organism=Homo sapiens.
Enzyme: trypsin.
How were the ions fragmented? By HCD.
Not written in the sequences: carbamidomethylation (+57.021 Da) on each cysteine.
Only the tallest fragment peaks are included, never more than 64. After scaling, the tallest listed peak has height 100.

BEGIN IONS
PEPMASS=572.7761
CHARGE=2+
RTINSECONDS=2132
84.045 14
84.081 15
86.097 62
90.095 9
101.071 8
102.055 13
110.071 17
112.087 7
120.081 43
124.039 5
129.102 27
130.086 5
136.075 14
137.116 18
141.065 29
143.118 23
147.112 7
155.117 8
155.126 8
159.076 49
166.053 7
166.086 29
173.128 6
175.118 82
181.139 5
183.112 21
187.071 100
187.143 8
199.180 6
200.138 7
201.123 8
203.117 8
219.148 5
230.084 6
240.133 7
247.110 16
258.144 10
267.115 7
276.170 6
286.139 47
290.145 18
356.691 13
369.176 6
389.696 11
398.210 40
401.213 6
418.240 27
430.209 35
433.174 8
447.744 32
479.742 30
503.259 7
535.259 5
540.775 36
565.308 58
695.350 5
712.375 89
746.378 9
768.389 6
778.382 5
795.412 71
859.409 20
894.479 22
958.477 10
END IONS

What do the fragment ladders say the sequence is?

The neutral mass calculated from the precursor m/z 572.7761 and charge 2+ is 1143.538 Da.

The y-ion series, read from the C-terminus, with a start of 19.018 (water plus a proton):
y1 175.118: +156.100 = R
y2 290.145: +115.027 = D
y3 418.240: +128.095 = K
y4 565.308: +147.068 = F
y5 712.375: +147.067 = F
y6 859.409: +147.034 = M(+15.99)
y7 958.477: +99.068 = V
Step from the final y ion to the whole peptide (MH+): 186.07 = a gap (could be W, or A + D, or E + G, in either order)

Here is the b series, read from the N-terminus and starting from a proton (1.007):
b? 187.071: +186.064 = a gap (could be W, or A + D, or E + G, in either order)
b? 286.139: +99.068 = V
b? 433.174: +147.035 = M(+15.99)

Reading, N- to C-terminus: [gap 186.064]VM[Oxidation]FFKDR (unresolved stretches are given as masses).

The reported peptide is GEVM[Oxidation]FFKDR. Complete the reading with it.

GE weighs 186.064, for the gap of 186.064.
The peptide's calculated mass is 1143.538 Da.

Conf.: very strong, 99%
Fragment annotation: 175.118: y1+, 290.145: y2+, 418.240: y3+, 565.308: y4+, 712.375: y5+, 356.691: y5++, 859.409: y6+, 430.209: y6++, 958.477: y7+, 479.742: y7++, 187.071: b2+, 286.139: b3+, 433.174: b4+, 401.213: y3-NH3+, 695.350: y5-NH3+, 795.412: y6-CH4SO+, 398.210: y6-CH4SO++, 894.479: y7-CH4SO+, 447.744: y7-CH4SO++, 535.259: y8-H2O++, 369.176: b4-CH4SO+, 159.076: a2+, 258.144: a3+, 540.775: parent-CH4SO++, 247.110: internal VM[Oxidation], 276.170: internal FK, 84.045: Imm-E-H2O, 84.081: Imm-K-NH3, 102.055: Imm-E, 112.087: Imm-R-NH3, 120.081: Imm-F